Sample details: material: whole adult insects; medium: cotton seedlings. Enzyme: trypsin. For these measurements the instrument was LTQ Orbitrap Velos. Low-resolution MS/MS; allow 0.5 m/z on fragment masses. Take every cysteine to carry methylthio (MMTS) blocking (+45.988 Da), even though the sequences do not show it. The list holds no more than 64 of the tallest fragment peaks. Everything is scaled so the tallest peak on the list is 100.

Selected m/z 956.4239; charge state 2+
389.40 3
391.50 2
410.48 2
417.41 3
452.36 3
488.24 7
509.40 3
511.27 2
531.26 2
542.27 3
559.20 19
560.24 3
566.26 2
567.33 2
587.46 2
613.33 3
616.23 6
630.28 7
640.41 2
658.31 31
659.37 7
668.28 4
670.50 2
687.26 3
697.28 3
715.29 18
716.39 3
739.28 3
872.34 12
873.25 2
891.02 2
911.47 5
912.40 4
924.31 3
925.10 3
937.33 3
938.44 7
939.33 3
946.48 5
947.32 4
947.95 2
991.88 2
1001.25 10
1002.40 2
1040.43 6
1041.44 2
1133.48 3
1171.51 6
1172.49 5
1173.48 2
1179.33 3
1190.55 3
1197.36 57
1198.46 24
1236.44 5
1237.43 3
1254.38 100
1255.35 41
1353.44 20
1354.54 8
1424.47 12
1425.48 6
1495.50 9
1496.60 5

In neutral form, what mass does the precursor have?
The calculation (m/z − 1.00728) × 2 returns 1910.833 Da.

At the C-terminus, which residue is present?
That is arginine (R).

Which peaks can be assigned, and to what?
452.36 [y3 +YNR], 567.33 [y4 +D], 668.28 [y5 +T], 872.34 [y7 +GM(ox)], 1001.25 [y8 +E], 1197.36 [y10 +PV], 1254.38 [y11 +G], 1353.44 [y12 +V], 1424.47 [y13 +A], 1495.50 [y14 +A], 488.24 [b5], 559.20 [b6 +A], 658.31 [b7 +V], 715.29 [b8 +G], 911.47 [b10 +PV], 1040.43 [b11 +E], 1236.44 [y11-18], 640.41 [b7-18], 697.28 [b8-18], 531.26 [a6], 630.28 [a7], 687.26 [a8], 560.24 [b6 iso1], 659.37 [b7 iso1], 716.39 [b8 iso1], 873.25 [y7 iso1], 1002.40 [y8 iso1], 1041.44 [b11 iso1], 1198.46 [y10 iso1], 1255.35 [y11 iso1], 1354.54 [y12 iso1], 1425.48 [y13 iso1], 1496.60 [y14 iso1]

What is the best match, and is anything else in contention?
CPAVAAVGPVEGM(ox)TDYNR
Certainty: 99%
Other candidates: none

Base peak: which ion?
The signal at m/z 1254.38 corresponds to y11, namely the last 11 residues (GPVEGMTDYNR), charge 1+.

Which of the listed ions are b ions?
b5, b6, b7, b8, b10 and b11.

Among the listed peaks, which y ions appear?
y3, y4, y5, y7, y8, y10, y11, y12, y13 and y14.

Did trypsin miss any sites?
None were missed.